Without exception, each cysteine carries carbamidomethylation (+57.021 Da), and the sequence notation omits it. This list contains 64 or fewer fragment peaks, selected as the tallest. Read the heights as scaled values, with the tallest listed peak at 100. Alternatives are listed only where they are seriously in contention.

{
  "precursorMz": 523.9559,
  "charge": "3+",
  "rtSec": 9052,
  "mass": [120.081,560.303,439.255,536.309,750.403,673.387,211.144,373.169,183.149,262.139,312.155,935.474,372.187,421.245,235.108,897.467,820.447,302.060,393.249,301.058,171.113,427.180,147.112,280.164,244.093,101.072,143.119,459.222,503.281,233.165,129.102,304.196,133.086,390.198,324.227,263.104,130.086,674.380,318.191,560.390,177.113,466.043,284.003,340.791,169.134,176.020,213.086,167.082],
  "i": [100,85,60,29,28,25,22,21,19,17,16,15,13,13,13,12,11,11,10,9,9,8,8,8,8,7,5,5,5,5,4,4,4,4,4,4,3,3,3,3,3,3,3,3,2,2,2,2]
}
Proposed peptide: PILDPVDFLGLQDK - 99%
PTMs: none
Elemental formula: C73H116N16O22
Precursor error: +0.5 ppm
Backbone bonds with an ion: 12 of 13
Order not fixed by the main ion series: P1-I2
Peak identities: [(101.072, "imm(Q)"), (120.081, "imm(F)"), (129.102, "y1-H2O"), (130.086, "y1-NH3"), (143.119, "int. LG-CO"), (147.112, "y1"), (171.113, "int. LG"), (183.149, "a2"), (211.144, "b2"), (213.086, "int. DP"), (235.108, "int. DF-CO"), (244.093, "int. QD"), (262.139, "y2"), (263.104, "int. DF"), (312.155, "int. DPV"), (324.227, "b3"), (372.187, "y3-H2O"), (373.169, "y3-NH3"), (390.198, "y3"), (421.245, "b4-H2O"), (427.180, "int. DPVD"), (439.255, "b4"), (459.222, "int. PVDF"), (503.281, "y4"), (536.309, "b5"), (560.303, "y5"), (673.387, "y6"), (750.403, "b7"), (820.447, "y7"), (897.467, "b8"), (935.474, "y8")]

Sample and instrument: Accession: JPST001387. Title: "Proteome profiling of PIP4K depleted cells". Sample: Homo sapiens. Sample conditions: strain: U2OS; material: cells. Enzyme used for proteolysis: trypsin. MS instrument: Q Exactive.